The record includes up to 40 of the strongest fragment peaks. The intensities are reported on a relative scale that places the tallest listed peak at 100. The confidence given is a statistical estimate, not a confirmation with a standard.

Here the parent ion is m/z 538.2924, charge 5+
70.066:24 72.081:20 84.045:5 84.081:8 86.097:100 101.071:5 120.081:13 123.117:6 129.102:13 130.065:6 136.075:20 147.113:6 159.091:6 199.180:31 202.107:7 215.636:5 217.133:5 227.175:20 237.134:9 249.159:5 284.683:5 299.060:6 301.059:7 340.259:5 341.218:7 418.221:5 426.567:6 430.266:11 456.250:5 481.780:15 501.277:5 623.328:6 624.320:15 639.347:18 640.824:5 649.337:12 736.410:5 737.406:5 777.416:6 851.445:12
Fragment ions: 147.11 (y1 +K), 430.27 (y4 +PSV), 215.64 (y4++), 777.42 (y7 +PSY), 639.35 (y11++), 426.57 (y11+++), 237.13 (b2 +VH), 649.34 (b10++), 129.10 (y1-H2O), 736.41 (b6-H2O), 640.82 (b10-NH3++), 70.07 (immonium P), 72.08 (immonium V), 84.05 (immonium E-H2O), 84.08 (immonium K-NH3), 86.10 (immonium L/I), 101.07 (immonium Q), 120.08 (immonium F), 136.08 (immonium Y), 159.09 (immonium W)
Suggested sequence: VHKELFKDWNIPFKQPSYPSVK
Match confidence: 0.90
Also possible: n/a
Calculated monoisotopic mass: 2686.4271 Da; Error: -0.6 ppm; Taxon: Homo sapiens; Precursor neutral mass: 2686.426 Da; Residues the ladder does not order: V1-H2, K3-N10, P12-Q15, P16-Y18, P19-V21

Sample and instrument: The analysed material came from Homo sapiens. The sample: strain: U2OS; material: cells; method: SILAC labelling, Q Exactive. Proteolysis was carried out with trypsin. Fragmentation | HCD.